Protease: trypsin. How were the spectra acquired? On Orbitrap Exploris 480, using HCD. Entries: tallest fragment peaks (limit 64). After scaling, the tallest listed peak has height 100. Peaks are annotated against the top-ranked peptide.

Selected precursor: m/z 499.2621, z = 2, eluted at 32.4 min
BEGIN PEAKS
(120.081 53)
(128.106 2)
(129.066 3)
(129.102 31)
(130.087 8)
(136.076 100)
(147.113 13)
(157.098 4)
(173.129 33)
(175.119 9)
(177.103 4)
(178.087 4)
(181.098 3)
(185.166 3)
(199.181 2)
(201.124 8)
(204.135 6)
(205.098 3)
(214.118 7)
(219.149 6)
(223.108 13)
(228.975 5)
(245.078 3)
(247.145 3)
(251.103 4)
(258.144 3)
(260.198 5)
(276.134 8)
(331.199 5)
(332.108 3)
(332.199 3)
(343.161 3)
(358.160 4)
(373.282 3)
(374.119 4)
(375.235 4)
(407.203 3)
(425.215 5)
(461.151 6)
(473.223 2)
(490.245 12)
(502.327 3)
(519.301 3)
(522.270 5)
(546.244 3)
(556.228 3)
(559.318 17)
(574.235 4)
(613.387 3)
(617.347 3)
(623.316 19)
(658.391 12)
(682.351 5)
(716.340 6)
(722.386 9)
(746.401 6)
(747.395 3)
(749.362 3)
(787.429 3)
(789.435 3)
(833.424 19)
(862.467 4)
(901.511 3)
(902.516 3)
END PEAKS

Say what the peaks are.
F immonium 120.081; y5 623.316; y5-CH4SO 559.318; y6-CH4SO 658.391; y6 722.386; y1 175.119; b3 276.134; y4 522.270; y3 375.235; b2 129.066

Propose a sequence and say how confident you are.
AGFVTM[+15.9949]SLR - 0.99

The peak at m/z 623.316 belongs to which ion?
The ion at m/z 623.316 is y5, corresponding to the last 5 residues (TMSLR), charge 1+.

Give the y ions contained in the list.
y1, y3, y4, y5 and y6.